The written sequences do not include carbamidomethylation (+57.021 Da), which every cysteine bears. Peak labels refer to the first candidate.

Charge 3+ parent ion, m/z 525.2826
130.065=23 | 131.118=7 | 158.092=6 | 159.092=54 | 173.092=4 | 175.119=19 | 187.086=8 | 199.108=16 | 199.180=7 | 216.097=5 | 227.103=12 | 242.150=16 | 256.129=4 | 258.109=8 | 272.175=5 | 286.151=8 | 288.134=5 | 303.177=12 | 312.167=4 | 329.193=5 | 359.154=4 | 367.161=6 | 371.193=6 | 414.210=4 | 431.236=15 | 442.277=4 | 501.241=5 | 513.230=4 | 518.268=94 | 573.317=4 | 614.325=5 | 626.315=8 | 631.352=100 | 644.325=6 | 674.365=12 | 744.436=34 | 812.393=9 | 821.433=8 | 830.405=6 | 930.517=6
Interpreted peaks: 175.119 -> y1 +R, 303.177 -> y2 +Q, 431.236 -> y3 +Q, 518.268 -> y4 +S, 631.352 -> y5 +L, 744.436 -> y6 +L, 930.517 -> y7 +W, 242.150 -> b2 +LQ, 371.193 -> b3 +E, 644.325 -> b6 +TAT, 830.405 -> b7 +W, 158.092 -> y1-NH3, 286.151 -> y2-NH3, 414.210 -> y3-NH3, 501.241 -> y4-NH3, 614.325 -> y5-NH3, 626.315 -> b6-H2O, 812.393 -> b7-H2O, 173.092 -> int TA, 216.097 -> int SQ, 258.109 -> int QE, 288.134 -> int TW, 359.154 -> int QET, 159.092 -> imm W
Likeliest peptide: LQETATWLLSQQR (0.99)
Formula: C69H112N20O22
Error: -0.0 ppm
Explained intensity: 77%
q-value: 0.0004
Order not fixed by the main ion series: L1-Q2, T4-T6

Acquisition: Enzymatic digestion was performed using trypsin. Tandem mass spectra were obtained on Q Exactive.